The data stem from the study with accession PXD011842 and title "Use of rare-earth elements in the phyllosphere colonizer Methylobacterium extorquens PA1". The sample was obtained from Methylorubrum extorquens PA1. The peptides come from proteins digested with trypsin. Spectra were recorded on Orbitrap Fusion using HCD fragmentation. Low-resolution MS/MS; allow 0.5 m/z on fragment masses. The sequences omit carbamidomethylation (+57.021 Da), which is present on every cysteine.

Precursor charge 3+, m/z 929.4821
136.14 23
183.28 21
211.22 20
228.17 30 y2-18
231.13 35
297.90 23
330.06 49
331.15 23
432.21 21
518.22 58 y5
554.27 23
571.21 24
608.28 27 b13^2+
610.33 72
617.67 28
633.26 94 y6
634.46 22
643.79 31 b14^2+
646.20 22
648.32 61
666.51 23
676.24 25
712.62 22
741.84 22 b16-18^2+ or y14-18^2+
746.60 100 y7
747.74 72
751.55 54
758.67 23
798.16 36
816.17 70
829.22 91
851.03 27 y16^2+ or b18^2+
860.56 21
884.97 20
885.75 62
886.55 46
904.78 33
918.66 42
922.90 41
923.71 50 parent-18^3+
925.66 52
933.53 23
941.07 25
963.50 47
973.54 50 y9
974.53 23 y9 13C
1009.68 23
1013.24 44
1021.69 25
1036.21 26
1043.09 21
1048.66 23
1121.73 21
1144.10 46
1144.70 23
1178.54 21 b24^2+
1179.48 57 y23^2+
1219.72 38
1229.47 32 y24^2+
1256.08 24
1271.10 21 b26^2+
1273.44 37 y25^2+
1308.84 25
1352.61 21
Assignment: AGISTATTGAVREAVDEALNLLDSGQAR [highly likely, 90%]
Modified residues: none; Precursor error: +1.4 ppm; Matched intensity: 29%; Cleavages seen: 11 of 27; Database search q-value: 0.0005; Protein match: 2,3,4,5-tetrahydropyridine-2,6-dicarboxylate N-succinyltransferase (dapD, A9W317); Organism: Methylorubrum extorquens; Neutral mass: 2785.424 Da; Residues whose order the peaks leave open: A1-I3, A6-E13, V15-L19, N20-L21, G25-Q26, A27-R28